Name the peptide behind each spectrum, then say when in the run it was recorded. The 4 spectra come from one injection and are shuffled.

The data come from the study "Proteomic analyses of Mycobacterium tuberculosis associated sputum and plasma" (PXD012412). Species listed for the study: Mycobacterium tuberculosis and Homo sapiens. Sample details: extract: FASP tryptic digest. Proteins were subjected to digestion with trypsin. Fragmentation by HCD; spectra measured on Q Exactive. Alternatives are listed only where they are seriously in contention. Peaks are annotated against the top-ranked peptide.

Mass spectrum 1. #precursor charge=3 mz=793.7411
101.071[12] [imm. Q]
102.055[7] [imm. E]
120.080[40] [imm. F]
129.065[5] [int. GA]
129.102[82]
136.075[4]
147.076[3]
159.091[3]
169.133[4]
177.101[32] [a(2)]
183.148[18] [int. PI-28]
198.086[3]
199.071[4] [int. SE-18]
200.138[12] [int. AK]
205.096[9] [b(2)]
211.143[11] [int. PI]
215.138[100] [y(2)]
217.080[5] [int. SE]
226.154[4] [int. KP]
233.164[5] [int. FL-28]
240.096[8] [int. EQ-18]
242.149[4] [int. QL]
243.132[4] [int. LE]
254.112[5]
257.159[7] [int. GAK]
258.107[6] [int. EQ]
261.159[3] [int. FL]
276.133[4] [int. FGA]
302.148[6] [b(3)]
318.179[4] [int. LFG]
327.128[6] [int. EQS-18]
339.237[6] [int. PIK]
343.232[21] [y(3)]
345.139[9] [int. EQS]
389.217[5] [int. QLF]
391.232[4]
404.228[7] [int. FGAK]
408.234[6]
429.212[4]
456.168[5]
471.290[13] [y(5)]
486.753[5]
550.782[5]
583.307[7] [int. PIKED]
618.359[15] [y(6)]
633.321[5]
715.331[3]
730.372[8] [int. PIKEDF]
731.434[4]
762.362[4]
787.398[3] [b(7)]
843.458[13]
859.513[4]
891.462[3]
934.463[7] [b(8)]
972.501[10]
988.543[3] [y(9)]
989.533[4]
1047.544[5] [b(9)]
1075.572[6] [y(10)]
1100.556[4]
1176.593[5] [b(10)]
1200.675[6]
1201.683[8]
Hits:
1. GFPIKEDFLEQSEQLFGAKPV 0.99
RT (min): 105.6

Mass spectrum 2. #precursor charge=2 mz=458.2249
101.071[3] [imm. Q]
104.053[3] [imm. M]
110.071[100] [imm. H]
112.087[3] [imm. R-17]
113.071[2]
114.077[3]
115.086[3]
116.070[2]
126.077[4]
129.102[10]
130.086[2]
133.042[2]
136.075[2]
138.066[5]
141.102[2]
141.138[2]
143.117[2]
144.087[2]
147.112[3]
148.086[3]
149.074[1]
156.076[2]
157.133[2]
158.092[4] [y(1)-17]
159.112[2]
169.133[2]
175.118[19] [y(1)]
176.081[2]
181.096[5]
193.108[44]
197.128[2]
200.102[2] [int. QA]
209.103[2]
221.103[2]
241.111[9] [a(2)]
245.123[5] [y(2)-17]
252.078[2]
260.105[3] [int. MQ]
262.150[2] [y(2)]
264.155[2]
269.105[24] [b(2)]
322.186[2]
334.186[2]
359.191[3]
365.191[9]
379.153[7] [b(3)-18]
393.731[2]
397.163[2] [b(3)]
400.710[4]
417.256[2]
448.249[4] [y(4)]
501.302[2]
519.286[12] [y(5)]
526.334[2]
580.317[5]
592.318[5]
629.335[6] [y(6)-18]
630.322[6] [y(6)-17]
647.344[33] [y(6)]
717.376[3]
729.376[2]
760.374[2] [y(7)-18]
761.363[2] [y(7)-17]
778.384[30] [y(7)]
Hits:
1. HMQASVSR 0.99
RT (min): 33.4

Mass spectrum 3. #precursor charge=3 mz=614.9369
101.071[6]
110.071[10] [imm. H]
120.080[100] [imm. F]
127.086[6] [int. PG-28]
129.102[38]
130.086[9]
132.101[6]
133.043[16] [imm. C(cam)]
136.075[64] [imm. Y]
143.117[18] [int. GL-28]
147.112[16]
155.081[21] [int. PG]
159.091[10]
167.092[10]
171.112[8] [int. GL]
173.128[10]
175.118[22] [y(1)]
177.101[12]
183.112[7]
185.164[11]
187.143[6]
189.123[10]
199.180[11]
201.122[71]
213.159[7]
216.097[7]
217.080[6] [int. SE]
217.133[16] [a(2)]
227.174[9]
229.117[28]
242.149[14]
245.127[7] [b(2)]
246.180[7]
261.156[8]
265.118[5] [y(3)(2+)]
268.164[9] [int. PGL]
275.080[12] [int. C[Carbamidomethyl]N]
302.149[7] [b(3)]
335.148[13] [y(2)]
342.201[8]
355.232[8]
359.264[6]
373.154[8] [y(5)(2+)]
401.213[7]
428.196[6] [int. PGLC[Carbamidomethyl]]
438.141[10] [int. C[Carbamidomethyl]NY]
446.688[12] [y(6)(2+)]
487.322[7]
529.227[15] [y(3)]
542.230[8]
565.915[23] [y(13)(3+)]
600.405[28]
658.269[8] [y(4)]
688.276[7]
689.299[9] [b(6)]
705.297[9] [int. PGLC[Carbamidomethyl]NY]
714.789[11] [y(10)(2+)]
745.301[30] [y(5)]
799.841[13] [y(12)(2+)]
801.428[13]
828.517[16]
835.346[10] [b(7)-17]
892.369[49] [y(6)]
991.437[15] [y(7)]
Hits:
1. FPGLC[Carbamidomethyl]NYVFSEH[Carbamidomethyl]C[Carbamidomethyl]R 0.90
RT (min): 75.0

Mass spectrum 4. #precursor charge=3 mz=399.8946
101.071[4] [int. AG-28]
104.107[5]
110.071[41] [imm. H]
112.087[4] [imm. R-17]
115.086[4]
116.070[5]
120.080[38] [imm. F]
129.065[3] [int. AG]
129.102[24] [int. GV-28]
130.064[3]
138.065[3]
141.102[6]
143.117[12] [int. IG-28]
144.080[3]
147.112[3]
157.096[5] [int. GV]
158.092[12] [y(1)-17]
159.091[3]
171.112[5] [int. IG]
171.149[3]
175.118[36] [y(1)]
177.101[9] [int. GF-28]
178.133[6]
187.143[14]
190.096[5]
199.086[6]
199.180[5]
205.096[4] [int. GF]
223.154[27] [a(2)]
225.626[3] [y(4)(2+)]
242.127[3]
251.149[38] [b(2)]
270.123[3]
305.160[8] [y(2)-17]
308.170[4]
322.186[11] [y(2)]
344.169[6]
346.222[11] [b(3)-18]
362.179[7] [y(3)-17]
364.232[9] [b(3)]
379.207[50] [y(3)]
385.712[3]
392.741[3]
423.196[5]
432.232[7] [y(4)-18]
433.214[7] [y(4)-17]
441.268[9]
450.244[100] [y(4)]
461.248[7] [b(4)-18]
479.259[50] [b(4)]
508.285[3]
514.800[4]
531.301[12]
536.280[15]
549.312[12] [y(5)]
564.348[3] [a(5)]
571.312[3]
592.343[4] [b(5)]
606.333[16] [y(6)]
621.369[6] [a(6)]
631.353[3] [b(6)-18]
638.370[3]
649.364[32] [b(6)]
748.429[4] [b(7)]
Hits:
1. HLIDIGVAGFR 0.99
RT (min): 70.5